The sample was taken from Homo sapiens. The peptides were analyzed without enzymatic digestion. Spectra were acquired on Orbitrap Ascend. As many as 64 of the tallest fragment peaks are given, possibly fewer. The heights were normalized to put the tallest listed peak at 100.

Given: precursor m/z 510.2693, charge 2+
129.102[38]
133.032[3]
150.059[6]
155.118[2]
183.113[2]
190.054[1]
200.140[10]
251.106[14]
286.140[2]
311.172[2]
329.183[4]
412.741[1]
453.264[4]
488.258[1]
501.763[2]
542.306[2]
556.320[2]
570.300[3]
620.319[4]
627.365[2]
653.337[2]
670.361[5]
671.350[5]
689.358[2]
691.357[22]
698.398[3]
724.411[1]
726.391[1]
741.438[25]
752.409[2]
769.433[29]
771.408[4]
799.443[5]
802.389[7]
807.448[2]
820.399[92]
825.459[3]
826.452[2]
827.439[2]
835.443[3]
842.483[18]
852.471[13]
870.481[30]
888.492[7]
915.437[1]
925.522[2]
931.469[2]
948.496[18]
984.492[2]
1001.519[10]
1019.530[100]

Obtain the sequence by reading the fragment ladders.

The precursor sits at m/z 510.2693 with charge 2+, so the neutral mass is 1018.524 Da.

y series from the C-terminal end, starting value H2O + H+ (19.018):
y1 150.059: +131.041 = M
y2 251.106: +101.047 = T
y? 620.319: +369.213 = an unresolved gap
y? 691.357: +71.038 = A
y? 820.399: +129.042 = E
y? 948.496: +128.097 = K
End of the y ladder to MH+: 71.04 = A

b series read N-terminus first; origin at a proton (1.007):
b2 200.140: +199.133 = a gap (could be A + K, in either order)
b3 329.183: +129.043 = E
b5 556.320: +227.137 = a gap (could be A + R, or L/I + N, or Q + V, in either order)
b6 670.361: +114.041 = N
b7 769.433: +99.072 = V
b8 870.481: +101.048 = T
MH+ less water exceeds the last b ion by 131.04, corresponding to M

The complement of y 620.319 lies 156.10 from b 556.320: R

matched_peptide = AKEARNVTM; calculated_mass = 1018.523 Da.

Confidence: 0.99
Fragment matches: y_1 (150.059), b_2-NH3 (183.113), b_2 (200.140), y_2 (251.106), b_3-H2O (311.172), b_3 (329.183), b_5 (556.320), y_5 (620.319), b_6-NH3 (653.337), b_6 (670.361), y_6 (691.357), a_7 (741.438), b_7-NH3 (752.409), b_7 (769.433), y_7-H2O (802.389), y_7 (820.399), a_8 (842.483), b_8-H2O (852.471), b_8 (870.481), y_8-NH3 (931.469), y_8 (948.496), precursor (1019.530)